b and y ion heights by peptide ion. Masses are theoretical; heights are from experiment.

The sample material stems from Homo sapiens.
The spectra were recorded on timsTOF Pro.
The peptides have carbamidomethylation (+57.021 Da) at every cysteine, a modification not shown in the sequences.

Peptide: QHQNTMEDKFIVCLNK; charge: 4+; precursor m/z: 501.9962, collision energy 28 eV
(508.2263 50) "b4";
(534.2704 69) "y4";
(609.2739 78) "b5";
(633.3315 100) "y10++";
(633.3389 16) "y5";
(698.8518 71) "y11++";
(746.4229 62) "y6";
(893.4913 41) "y7"

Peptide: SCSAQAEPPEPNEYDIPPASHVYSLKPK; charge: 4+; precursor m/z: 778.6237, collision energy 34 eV
(244.1656 73) "y2";
(248.0699 43) "b2";
(335.1020 72) "b3";
(534.1977 27) "b5";
(605.2348 57) "b6";
(662.3746 100) "y12++";
(718.9166 51) "y13++";
(734.2774 86) "b7";
(735.4399 53) "y6";
(776.4301 90) "y14++";
(857.9618 40) "y15++";
(922.4831 35) "y16++";
(1028.0309 73) "y18++";
(1057.4255 65) "b10";
(1058.5994 35) "y9";
(1226.6892 32) "y11";
(1323.7419 30) "y12"

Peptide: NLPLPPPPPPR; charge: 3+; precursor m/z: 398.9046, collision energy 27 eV
(325.1870 79) "b3";
(369.2245 63) "y3";
(379.2214 67) "y7++";
(466.2773 86) "y4";
(535.3239 66) "b5";
(563.3300 100) "y5"

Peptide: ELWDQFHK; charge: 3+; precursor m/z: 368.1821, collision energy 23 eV
(284.1717 74) "y2";
(337.6665 100) "y5++";
(430.7061 59) "y6++";
(431.2401 80) "y3";
(674.3256 53) "y5";
(860.4050 30) "y6"

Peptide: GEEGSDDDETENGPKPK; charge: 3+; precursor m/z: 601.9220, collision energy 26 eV
(244.1656 59) "y2";
(316.1139 77) "b3";
(469.3133 7) "y4";
(526.3348 54) "y5";
(557.7724 63) "y10++";
(640.3777 40) "y6";
(672.7993 67) "y12++";
(716.3154 90) "y13++";
(744.8260 78) "y14++";
(769.4203 42) "y7";
(809.3474 100) "y15++";
(870.4680 34) "y8";
(873.8687 40) "y16++";
(999.5106 8) "y9";
(1229.5645 19) "y11";
(1344.5914 34) "y12";
(1431.6234 69) "y13"

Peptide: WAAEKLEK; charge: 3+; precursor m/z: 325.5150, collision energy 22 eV
(276.1554 87) "y2";
(359.2107 97) "y6++";
(389.2395 61) "y3";
(517.3344 51) "y4";
(646.3770 100) "y5";
(717.4141 52) "y6"

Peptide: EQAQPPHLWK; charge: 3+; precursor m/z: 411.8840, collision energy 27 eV
(333.1921 23) "y2";
(340.6976 28) "y5++";
(389.2239 49) "y6++";
(446.2762 32) "y3";
(583.3351 73) "y4";
(680.3879 100) "y5";
(777.4406 33) "y6"

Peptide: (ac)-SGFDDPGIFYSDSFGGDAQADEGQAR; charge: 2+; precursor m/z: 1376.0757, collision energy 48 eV
(334.1397 58) "b3";
(374.2146 100) "y3";
(431.2361 76) "y4";
(449.1667 38) "b4";
(560.2787 61) "y5";
(564.1936 30) "b5";
(661.2464 27) "b6";
(675.3057 31) "y6";
(718.2679 46) "b7";
(746.3428 38) "y7";
(831.3519 57) "b8";
(874.4013 22) "y8";
(945.4385 32) "y9";
(978.4203 24) "b9";
(1060.4655 47) "y10";
(1117.4868 27) "y11";
(1141.4836 53) "b10";
(1174.5083 41) "y12";
(1321.5768 26) "y13";
(1408.6088 27) "y14";
(1577.6431 55) "b14";
(1610.6677 13) "y16"

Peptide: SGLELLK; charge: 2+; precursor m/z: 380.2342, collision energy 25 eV
(260.1969 41) "y2";
(373.2809 40) "y3";
(387.1874 38) "b4";
(502.3235 100) "y4";
(615.4076 46) "y5";
(672.4291 40) "y6"

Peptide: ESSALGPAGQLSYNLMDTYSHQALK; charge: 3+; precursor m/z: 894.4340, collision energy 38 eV
(304.1139 67) "b3";
(375.1510 100) "b4";
(459.2926 80) "y4";
(488.2351 72) "b5";
(545.2566 80) "b6";
(596.3515 24) "y5";
(683.3835 25) "y6";
(710.8481 61) "y12++";
(713.3464 50) "b8";
(770.3679 27) "b9";
(792.3798 46) "y13++";
(835.8958 65) "y14++";
(846.4468 34) "y7";
(892.4378 47) "y15++";
(898.4265 23) "b10";
(947.4945 15) "y8";
(956.4671 73) "y16++";
(984.9778 64) "y17++";
(1020.4964 51) "y18++";
(1062.5215 15) "y9";
(1069.0228 59) "y19++";
(1097.5334 80) "y20++";
(1098.5426 45) "b12";
(1154.0756 69) "y21++";
(1189.5941 31) "y22++";
(1193.5619 28) "y10";
(1233.1101 31) "y23++";
(1261.6060 45) "b13";
(1375.6488 43) "b14";
(1583.7522 24) "y13"

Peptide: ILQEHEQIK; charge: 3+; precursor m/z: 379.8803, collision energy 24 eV
(327.6821 100) "y5++";
(388.2554 33) "y3";
(392.2034 55) "y6++";
(439.7220 49) "b7++";
(456.2327 35) "y7++";
(512.7747 43) "y8++";
(517.2980 62) "y4";
(654.3569 25) "y5";
(783.3995 37) "y6";
(911.4581 24) "y7"

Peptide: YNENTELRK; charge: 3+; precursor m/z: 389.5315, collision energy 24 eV
(278.1135 100) "b2";
(303.2139 80) "y2";
(323.6978 79) "y5++";
(416.2980 66) "y3";
(445.2405 62) "y7++";
(545.3406 59) "y4";
(646.3882 76) "y5";
(760.4312 77) "y6";
(889.4738 65) "y7"

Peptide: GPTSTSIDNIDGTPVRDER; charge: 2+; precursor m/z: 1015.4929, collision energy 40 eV
(256.1292 100) "b3";
(304.1616 90) "y2";
(759.3519 37) "b8";
(872.4584 93) "y7";
(929.4799 65) "y8";
(1101.5059 65) "b11"